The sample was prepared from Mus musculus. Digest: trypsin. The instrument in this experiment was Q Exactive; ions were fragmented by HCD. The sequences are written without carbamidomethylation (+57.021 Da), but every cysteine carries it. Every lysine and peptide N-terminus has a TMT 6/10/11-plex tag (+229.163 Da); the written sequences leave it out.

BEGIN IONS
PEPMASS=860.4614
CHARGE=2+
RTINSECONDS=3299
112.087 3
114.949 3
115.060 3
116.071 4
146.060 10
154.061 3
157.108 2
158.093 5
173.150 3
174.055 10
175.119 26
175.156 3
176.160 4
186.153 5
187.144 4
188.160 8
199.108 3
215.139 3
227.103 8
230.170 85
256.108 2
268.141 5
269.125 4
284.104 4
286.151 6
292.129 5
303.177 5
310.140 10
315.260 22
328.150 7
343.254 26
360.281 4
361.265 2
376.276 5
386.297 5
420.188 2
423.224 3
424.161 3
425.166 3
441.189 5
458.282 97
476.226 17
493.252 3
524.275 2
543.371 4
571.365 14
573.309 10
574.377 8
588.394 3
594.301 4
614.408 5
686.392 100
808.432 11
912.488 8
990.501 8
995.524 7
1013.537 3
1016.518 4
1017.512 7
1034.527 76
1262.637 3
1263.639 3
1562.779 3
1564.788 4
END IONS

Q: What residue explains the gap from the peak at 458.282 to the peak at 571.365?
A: It works out to 113.083, which fits leucine or isoleucine (L/I) (residue mass 113.084).

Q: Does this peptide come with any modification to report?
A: Yes (oxidation to kynurenine on W10).

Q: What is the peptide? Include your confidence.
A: LDIDPETITW[+3.9949]QR
Certainty: strong
Other possibilities: none

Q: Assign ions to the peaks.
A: 112.09 -> imm R-NH3, 157.11 -> y(1)-H2O+, 158.09 -> y(1)-NH3+, 175.12 -> y(1)+, 187.14 -> internal TI-CO, 199.11 -> internal PE-CO, 215.14 -> internal TI, 227.10 -> internal PE, 230.17 -> tag ion, 286.15 -> y(2)-NH3+, 292.13 -> internal TW[+3.9949], 303.18 -> y(2)+, 310.14 -> internal PET-H2O, 315.26 -> a(1)+, 328.15 -> internal PET, 343.25 -> b(1)+, 420.19 -> internal TW[+3.9949]Q, 458.28 -> b(2)+, 476.23 -> y(3)-NH3+, 493.25 -> y(3)+, 543.37 -> a(3)+, 571.37 -> b(3)+, 594.30 -> y(4)+, 686.39 -> b(4)+, 808.43 -> y(6)+, 912.49 -> b(6)+, 995.52 -> b(7)-H2O+, 1013.54 -> b(7)+, 1016.52 -> y(8)-H2O+, 1034.53 -> y(8)+, 1262.64 -> y(10)+, 1263.64 -> y(10)+ isotope

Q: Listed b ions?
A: b1, b2, b3, b4, b6 and b7.